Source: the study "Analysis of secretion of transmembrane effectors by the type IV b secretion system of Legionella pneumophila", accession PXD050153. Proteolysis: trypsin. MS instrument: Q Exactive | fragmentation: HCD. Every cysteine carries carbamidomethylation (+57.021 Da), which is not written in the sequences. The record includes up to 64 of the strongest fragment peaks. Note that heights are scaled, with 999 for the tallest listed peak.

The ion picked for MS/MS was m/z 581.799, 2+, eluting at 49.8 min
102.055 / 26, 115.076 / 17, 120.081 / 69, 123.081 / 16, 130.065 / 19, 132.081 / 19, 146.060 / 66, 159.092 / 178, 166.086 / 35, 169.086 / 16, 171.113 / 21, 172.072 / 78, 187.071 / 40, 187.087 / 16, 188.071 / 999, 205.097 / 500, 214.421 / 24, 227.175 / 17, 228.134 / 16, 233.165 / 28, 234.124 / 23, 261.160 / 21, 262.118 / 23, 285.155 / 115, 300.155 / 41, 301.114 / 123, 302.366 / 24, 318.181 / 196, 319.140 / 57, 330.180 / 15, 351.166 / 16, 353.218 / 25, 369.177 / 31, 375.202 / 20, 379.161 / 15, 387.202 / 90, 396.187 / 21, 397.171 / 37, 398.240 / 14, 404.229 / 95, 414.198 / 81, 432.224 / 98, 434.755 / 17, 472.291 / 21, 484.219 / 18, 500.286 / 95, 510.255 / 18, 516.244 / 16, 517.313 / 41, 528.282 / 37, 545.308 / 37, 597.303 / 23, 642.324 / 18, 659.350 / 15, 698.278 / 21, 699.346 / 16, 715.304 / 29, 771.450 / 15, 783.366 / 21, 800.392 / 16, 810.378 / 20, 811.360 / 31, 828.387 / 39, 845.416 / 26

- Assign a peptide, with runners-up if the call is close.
  1. LGNFINGELW (confidence 0.99)

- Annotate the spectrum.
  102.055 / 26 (immonium E), 115.076 / 17 (n/a), 120.081 / 69 (immonium F), 123.081 / 16 (n/a), 130.065 / 19 (n/a), 132.081 / 19 (n/a), 146.060 / 66 (n/a), 159.092 / 178 (immonium W), 166.086 / 35 (n/a), 169.086 / 16 (n/a), 171.113 / 21 (b2), 172.072 / 78 (n/a), 187.071 / 40 (n/a), 187.087 / 16 (y1-H2O), 188.071 / 999 (n/a), 205.097 / 500 (y1), 214.421 / 24 (n/a), 227.175 / 17 (n/a), 228.134 / 16 (n/a), 233.165 / 28 (n/a), 234.124 / 23 (n/a), 261.160 / 21 (n/a), 262.118 / 23 (n/a), 285.155 / 115 (b3), 300.155 / 41 (int. GEL), 301.114 / 123 (int. NGE), 302.366 / 24 (n/a), 318.181 / 196 (y2), 319.140 / 57 (int. GNF), 330.180 / 15 (n/a), 351.166 / 16 (n/a), 353.218 / 25 (n/a), 369.177 / 31 (n/a), 375.202 / 20 (int. NFI), 379.161 / 15 (n/a), 387.202 / 90 (n/a), 396.187 / 21 (n/a), 397.171 / 37 (n/a), 398.240 / 14 (n/a), 404.229 / 95 (a4), 414.198 / 81 (int. INGE), 432.224 / 98 (b4), 434.755 / 17 (n/a), 472.291 / 21 (n/a), 484.219 / 18 (n/a), 500.286 / 95 (n/a), 510.255 / 18 (n/a), 516.244 / 16 (n/a), 517.313 / 41 (a5), 528.282 / 37 (b5-NH3), 545.308 / 37 (b5), 597.303 / 23 (n/a), 642.324 / 18 (b6-NH3), 659.350 / 15 (b6), 698.278 / 21 (n/a), 699.346 / 16 (b7-NH3), 715.304 / 29 (n/a), 771.450 / 15 (n/a), 783.366 / 21 (n/a), 800.392 / 16 (n/a), 810.378 / 20 (n/a), 811.360 / 31 (n/a), 828.387 / 39 (b8-NH3), 845.416 / 26 (b8)

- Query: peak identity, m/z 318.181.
  The peak at m/z 318.181 is the ion y2, which here means the last 2 residues (LW), charge 1+.

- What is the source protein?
  Phosphatidylglycerol--prolipoprotein diacylglyceryl transferase (lgt, Q5ZRL2), residues 140 to 149.

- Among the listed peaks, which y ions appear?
  y1 and y2.

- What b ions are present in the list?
  b2, b3, b4, b5, b6 and b8.